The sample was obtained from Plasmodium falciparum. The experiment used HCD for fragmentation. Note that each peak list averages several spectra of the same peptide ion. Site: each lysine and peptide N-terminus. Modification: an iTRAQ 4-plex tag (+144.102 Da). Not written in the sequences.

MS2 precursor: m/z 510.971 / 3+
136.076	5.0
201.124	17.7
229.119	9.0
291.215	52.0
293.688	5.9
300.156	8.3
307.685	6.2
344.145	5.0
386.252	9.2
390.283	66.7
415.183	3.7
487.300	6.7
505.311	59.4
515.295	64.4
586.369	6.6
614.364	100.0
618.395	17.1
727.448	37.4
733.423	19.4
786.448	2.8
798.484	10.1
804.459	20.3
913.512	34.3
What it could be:
1. IQEVIADLDVK [secure, 99%]
Calculated mass: 1529.8908 Da
Matched intensity: 97%
Bonds covered: 9 of 10
Protein match: Structural maintenance of chromosomes protein 2 (MAL13P1.96, Q8IED2)
Position in protein: 1032-1042
Order taken from the database: I1-Q2
Marked peaks: 291.215: y1; 390.283: y2; 505.311: y3; 618.395: y4; 733.423: y5; 804.459: y6; 386.252: b2; 515.295: b3; 614.364: b4; 727.448: b5; 798.484: b6; 913.512: b7; 786.448: y6-18; 487.300: a3; 586.369: a4; 201.124: EV-28 internal; 229.119: EV internal; 300.156: IAD internal; 344.145: DLD internal; 415.183: ADLD internal